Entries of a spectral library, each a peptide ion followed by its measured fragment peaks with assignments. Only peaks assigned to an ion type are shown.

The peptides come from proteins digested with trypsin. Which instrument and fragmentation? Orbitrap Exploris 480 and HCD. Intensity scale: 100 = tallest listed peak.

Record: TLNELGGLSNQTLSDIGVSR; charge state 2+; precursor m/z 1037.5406
175.119, 10 "y1"
187.144, 15 "a2"
215.140, 14 "b2"
216.098, 6 "int. NE-CO"
228.135, 7 "int. LN"
244.093, 27 "int. NE"
262.151, 27 "y2"
329.182, 20 "b3"
339.170, 5 "int. LNE-H2O"
357.177, 18 "int. LNE"
361.219, 8 "y3"
414.202, 5 "int. NELG"
418.240, 47 "y4"
430.230, 6 "a4"
440.214, 13 "b4-H2O"
441.200, 9 "b4-NH3"
458.223, 43 "b4"
531.323, 27 "y5"
553.297, 7 "b5-H2O"
554.280, 5 "b5-NH3"
571.311, 9 "b5"
610.325, 7 "b6-H2O"
628.339, 5 "b6"
646.357, 16 "y6"
667.343, 6 "b7-H2O"
668.325, 7 "b7-NH3"
685.356, 11 "b7"
733.385, 36 "y7"
770.444, 5 "a8"
781.415, 9 "b8-NH3"
798.439, 6 "b8"
846.473, 15 "y8"
947.514, 28 "y9"
1075.578, 15 "y10"
1127.559, 7 "b11"
1189.625, 25 "y11"
1259.621, 6 "y12-NH3"
1276.651, 71 "y12"
1389.751, 11 "y13"
1428.743, 4 "b14"
1429.723, 5 "y14-NH3"
1446.758, 29 "y14"
1486.756, 9 "y15-NH3"
1503.777, 100 "y15"
1616.876, 20 "y16"
1745.877, 5 "y17"
Est. probability: 0.99